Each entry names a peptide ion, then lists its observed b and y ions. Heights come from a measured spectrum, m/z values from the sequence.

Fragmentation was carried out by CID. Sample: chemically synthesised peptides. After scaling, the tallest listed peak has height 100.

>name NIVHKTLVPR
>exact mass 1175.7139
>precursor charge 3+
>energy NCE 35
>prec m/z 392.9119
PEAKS
228.13  8.0 [b(2)]
272.17  6.0 [y(2)]
293.19  1.0 [y(5)++]
327.20  2.0 [b(3)]
347.21  2.0 [b(6)++]
357.24  3.0 [y(6)++]
371.24  9.0 [y(3)]
403.75  2.0 [b(7)++]
425.77  11.0 [y(7)++]
453.28  2.0 [b(8)++]
475.30  100.0 [y(8)++]
484.32  5.0 [y(4)]
531.84  5.0 [y(9)++]
585.37  4.0 [y(5)]
592.36  4.0 [b(5)]
713.47  3.0 [y(6)]

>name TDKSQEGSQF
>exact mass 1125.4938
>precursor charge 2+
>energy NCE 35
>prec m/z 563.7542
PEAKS
166.09  10.0 [y(1)]
217.08  17.0 [b(2)]
294.14  22.0 [y(2)]
345.18  22.0 [b(3)]
373.67  1.0 [b(7)++]
381.18  10.0 [y(3)]
417.19  16.0 [b(8)++]
432.21  12.0 [b(4)]
438.20  42.0 [y(4)]
455.72  14.0 [y(8)++]
481.21  100.0 [b(9)++]
513.23  4.0 [y(9)++]
689.31  98.0 [b(6)]
695.30  9.0 [y(6)]
746.33  27.0 [b(7)]
782.33  42.0 [y(7)]
833.36  41.0 [b(8)]
910.43  29.0 [y(8)]
961.42  41.0 [b(9)]

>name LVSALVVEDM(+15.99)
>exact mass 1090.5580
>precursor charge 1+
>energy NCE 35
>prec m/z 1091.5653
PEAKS
371.23  8.0 [b(4)]
410.12  3.0 [y(3)]
484.31  24.0 [b(5)]
509.19  30.0 [y(4)]
583.38  100.0 [b(6)]
608.26  21.0 [y(5)]
682.45  94.0 [b(7)]
721.34  16.0 [y(6)]
792.38  14.0 [y(7)]
811.49  66.0 [b(8)]
879.41  36.0 [y(8)]
926.52  81.0 [b(9)]
978.48  1.0 [y(9)]

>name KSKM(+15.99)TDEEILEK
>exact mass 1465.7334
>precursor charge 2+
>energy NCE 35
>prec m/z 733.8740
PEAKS
276.16  10.3 [y(2)]
344.23  6.9 [b(3)]
389.24  17.2 [y(3)]
502.32  24.1 [y(4)]
539.76  10.3 [b(9)++]
596.30  10.3 [b(10)++]
626.31  34.5 [y(10)++]
631.37  13.8 [y(5)]
660.82  34.5 [b(11)++]
669.83  100.0 [y(11)++]
707.34  31.0 [b(6)]
760.41  41.4 [y(6)]
836.38  6.9 [b(7)]
875.44  10.3 [y(7)]
965.42  17.2 [b(8)]
976.48  24.1 [y(8)]
1078.51  20.7 [b(9)]
1123.52  24.1 [y(9)]
1191.59  27.6 [b(10)]
1251.61  3.4 [y(10)]
1320.64  24.1 [b(11)]
1338.65  13.8 [y(11)]

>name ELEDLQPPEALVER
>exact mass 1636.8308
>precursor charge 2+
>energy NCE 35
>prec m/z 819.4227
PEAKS
487.20  2.0 [b(4)]
516.31  1.0 [y(4)]
587.35  1.0 [y(5)]
600.29  9.0 [b(5)]
698.36  1.0 [y(12)++]
728.35  36.0 [b(6)]
910.50  100.0 [y(8)]
1038.56  13.0 [y(9)]
1151.64  2.0 [y(10)]
1266.67  2.0 [y(11)]
1334.68  1.0 [b(12)]

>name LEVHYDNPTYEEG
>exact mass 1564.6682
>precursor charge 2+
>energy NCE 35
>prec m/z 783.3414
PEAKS
243.13  1.0 [b(2)]
334.12  12.0 [y(3)]
479.26  7.0 [b(4)]
497.19  12.0 [y(4)]
535.25  2.0 [b(9)++]
598.24  6.0 [y(5)]
616.78  14.0 [b(10)++]
642.32  5.0 [b(5)]
662.28  2.0 [y(11)++]
681.30  51.0 [b(11)++]
695.29  60.0 [y(6)]
726.80  2.0 [y(12)++]
745.83  100.0 [b(12)++]
757.35  15.0 [b(6)]
809.33  8.0 [y(7)]
871.39  73.0 [b(7)]
924.36  2.0 [y(8)]
968.45  6.0 [b(8)]
1069.49  46.0 [b(9)]
1087.42  3.0 [y(9)]
1224.48  2.0 [y(10)]
1232.56  88.0 [b(10)]
1323.55  3.0 [y(11)]
1361.60  39.0 [b(11)]

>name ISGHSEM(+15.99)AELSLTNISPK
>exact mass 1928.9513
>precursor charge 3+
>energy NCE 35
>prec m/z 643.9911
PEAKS
198.11  1.0 [b(4)++]
201.12  2.0 [b(2)]
244.17  19.0 [y(2)]
258.14  3.0 [b(3)]
330.19  2.0 [y(6)++]
331.20  43.0 [y(3)]
379.66  2.0 [b(7)++]
386.73  3.0 [y(7)++]
395.20  2.0 [b(4)]
415.18  4.0 [b(8)++]
430.25  6.0 [y(8)++]
444.28  14.0 [y(4)]
479.70  40.0 [b(9)++]
482.24  5.0 [b(5)]
486.79  16.0 [y(9)++]
536.24  68.0 [b(10)++]
551.31  5.0 [y(10)++]
558.32  34.0 [y(5)]
579.76  44.0 [b(11)++]
586.83  9.0 [y(11)++]
611.28  8.0 [b(6)]
636.30  29.0 [b(12)++]
659.37  77.0 [y(6)]
660.35  23.0 [y(12)++]
686.82  16.0 [b(13)++]
724.87  2.0 [y(13)++]
743.85  18.0 [b(14)++]
758.31  7.0 [b(7)]
768.38  6.0 [y(14)++]
772.46  23.0 [y(7)]
800.39  100.0 [b(15)++]
829.35  4.0 [b(8)]
836.91  1.0 [y(15)++]
843.90  63.0 [b(16)++]
859.49  41.0 [y(8)]
865.42  11.0 [y(16)++]
892.43  8.0 [b(17)++]
908.94  5.0 [y(17)++]
958.39  18.0 [b(9)]
972.57  11.0 [y(9)]
1071.48  7.0 [b(10)]
1158.51  4.0 [b(11)]

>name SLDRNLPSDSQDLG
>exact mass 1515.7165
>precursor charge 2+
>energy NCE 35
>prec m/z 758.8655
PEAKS
304.15  1.1 [y(3)]
398.72  3.4 [b(7)++]
432.21  2.3 [y(4)]
442.24  2.3 [b(8)++]
472.25  3.4 [b(4)]
499.75  2.3 [b(9)++]
519.24  3.4 [y(5)]
586.29  9.2 [b(5)]
601.29  2.3 [y(11)++]
607.29  5.7 [b(11)++]
658.81  2.3 [y(12)++]
664.81  24.1 [b(12)++]
699.38  100.0 [b(6)]
715.35  5.7 [y(13)++]
721.30  91.9 [y(7)]
796.43  3.4 [b(7)]
818.35  68.9 [y(8)]
883.46  4.6 [b(8)]
931.44  3.4 [y(9)]
998.49  13.8 [b(9)]
1085.52  4.6 [b(10)]
1213.58  5.7 [b(11)]
1328.61  2.3 [b(12)]

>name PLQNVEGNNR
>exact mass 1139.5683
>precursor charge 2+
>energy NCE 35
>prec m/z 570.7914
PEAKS
175.12  2.0 [y(1)]
211.14  13.0 [b(2)]
289.16  5.0 [y(2)]
339.20  26.0 [b(3)]
344.67  1.0 [y(6)++]
403.20  5.0 [y(3)]
453.25  13.0 [b(4)]
460.23  51.0 [y(4)]
465.72  12.0 [y(8)++]
522.27  7.0 [y(9)++]
552.31  36.0 [b(5)]
589.27  100.0 [y(5)]
681.36  12.0 [b(6)]
688.34  27.0 [y(6)]
802.38  66.0 [y(7)]
852.42  1.0 [b(8)]
930.44  64.0 [y(8)]
966.46  2.0 [b(9)]
1043.52  7.0 [y(9)]

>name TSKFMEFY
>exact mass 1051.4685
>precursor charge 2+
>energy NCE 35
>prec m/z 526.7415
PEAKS
182.08  49.0 [y(1)]
189.09  5.0 [b(2)]
298.15  5.0 [b(5)++]
317.18  5.0 [b(3)]
329.15  47.0 [y(2)]
362.67  2.0 [b(6)++]
436.20  44.0 [b(7)++]
458.19  10.0 [y(3)]
464.25  6.0 [b(4)]
476.22  2.0 [y(7)++]
589.23  4.0 [y(4)]
595.29  19.0 [b(5)]
724.33  50.0 [b(6)]
736.30  7.0 [y(5)]
864.40  19.0 [y(6)]
871.40  100.0 [b(7)]
951.43  2.0 [y(7)]

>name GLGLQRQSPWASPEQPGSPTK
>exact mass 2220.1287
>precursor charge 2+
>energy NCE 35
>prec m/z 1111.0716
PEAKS
345.21  15.0 [y(3)]
432.25  3.0 [y(4)]
469.28  2.0 [b(5)]
489.27  2.0 [y(5)]
586.32  74.0 [y(6)]
625.38  7.0 [b(6)]
642.81  3.0 [y(12)++]
714.38  8.0 [y(7)]
753.44  10.0 [b(7)]
754.39  3.0 [b(14)++]
818.42  4.0 [b(15)++]
840.47  29.0 [b(8)]
843.42  4.0 [y(8)]
866.94  2.0 [b(16)++]
876.94  4.0 [y(16)++]
895.45  2.0 [b(17)++]
937.52  3.0 [b(9)]
938.97  4.0 [b(18)++]
940.47  66.0 [y(9)]
987.50  1.0 [b(19)++]
997.51  2.0 [y(18)++]
1026.02  10.0 [y(19)++]
1027.51  49.0 [y(10)]
1038.02  4.0 [b(20)++]
1082.56  4.0 [y(20)++]
1098.54  12.0 [y(11)]
1123.60  15.0 [b(10)]
1194.64  63.0 [b(11)]
1281.67  82.0 [b(12)]
1284.62  4.0 [y(12)]
1378.72  2.0 [b(13)]
1381.67  30.0 [y(13)]
1468.71  9.0 [y(14)]
1507.77  53.0 [b(14)]
1596.77  3.0 [y(15)]
1635.82  100.0 [b(15)]
1752.87  2.0 [y(16)]
1789.90  4.0 [b(17)]
1876.93  23.0 [b(18)]
1880.92  2.0 [y(17)]

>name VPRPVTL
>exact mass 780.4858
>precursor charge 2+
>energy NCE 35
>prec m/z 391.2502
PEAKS
132.10  31.0 [y(1)]
197.13  5.0 [b(2)]
233.15  50.0 [y(2)]
275.18  3.0 [b(5)++]
293.19  1.0 [y(5)++]
325.70  55.0 [b(6)++]
332.22  6.0 [y(3)]
341.72  97.0 [y(6)++]
353.23  42.0 [b(3)]
429.27  13.0 [y(4)]
549.35  75.0 [b(5)]
585.37  18.0 [y(5)]
650.40  100.0 [b(6)]
682.42  32.0 [y(6)]

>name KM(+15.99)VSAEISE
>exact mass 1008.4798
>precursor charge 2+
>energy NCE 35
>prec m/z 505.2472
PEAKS
148.06  7.0 [y(1)]
231.62  1.0 [b(4)++]
235.09  55.0 [y(2)]
276.14  8.0 [b(2)]
348.18  11.0 [y(3)]
375.21  12.0 [b(3)]
388.20  9.0 [b(7)++]
431.72  38.0 [b(8)++]
462.24  4.0 [b(4)]
477.22  15.0 [y(4)]
533.28  10.0 [b(5)]
548.26  4.0 [y(5)]
635.29  14.0 [y(6)]
662.32  21.0 [b(6)]
734.36  14.0 [y(7)]
775.40  100.0 [b(7)]
862.43  47.0 [b(8)]
881.39  48.0 [y(8)]